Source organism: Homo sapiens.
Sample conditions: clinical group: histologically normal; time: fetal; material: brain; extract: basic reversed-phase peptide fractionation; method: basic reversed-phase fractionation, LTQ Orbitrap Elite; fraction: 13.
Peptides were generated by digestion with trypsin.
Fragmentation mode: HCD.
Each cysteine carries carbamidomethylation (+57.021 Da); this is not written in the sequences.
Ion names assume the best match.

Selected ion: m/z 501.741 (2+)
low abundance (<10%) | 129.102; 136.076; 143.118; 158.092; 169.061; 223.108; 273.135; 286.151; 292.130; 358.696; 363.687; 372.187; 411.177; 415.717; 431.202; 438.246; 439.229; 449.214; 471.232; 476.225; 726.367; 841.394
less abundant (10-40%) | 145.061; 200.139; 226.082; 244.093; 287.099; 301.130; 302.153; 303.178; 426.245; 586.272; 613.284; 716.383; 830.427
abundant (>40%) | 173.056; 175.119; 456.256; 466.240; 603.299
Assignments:
603.299 → y4
466.240 → y3
175.119 → y1
173.056 → b1
302.153 → y4^2
287.099 → b2
303.178 → y2
716.383 → y5
830.427 → y6
145.061 → a1
301.130 → internal HY
586.272 → y4-NH3
449.214 → y3-NH3
158.092 → y1-NH3
358.696 → y5^2
286.151 → y2-NH3
136.076 → imm(Y)
273.135 → internal HY-CO
415.717 → y6^2
372.187 → a3
292.130 → internal YQ
Plausible peptides: {"(carb)-ENIHYQR": "99%"}
Modifications: carbamylation on the N-terminus | Elemental formula: C42H63N15O14 | Calculated monoisotopic mass: 1001.4679 Da | Matched intensity: 66% | Bond coverage: 6 of 6 | Protein match: Contactin-1 (CNTN1, Q12860) | Species: Homo sapiens | Neutral mass: 1001.467 Da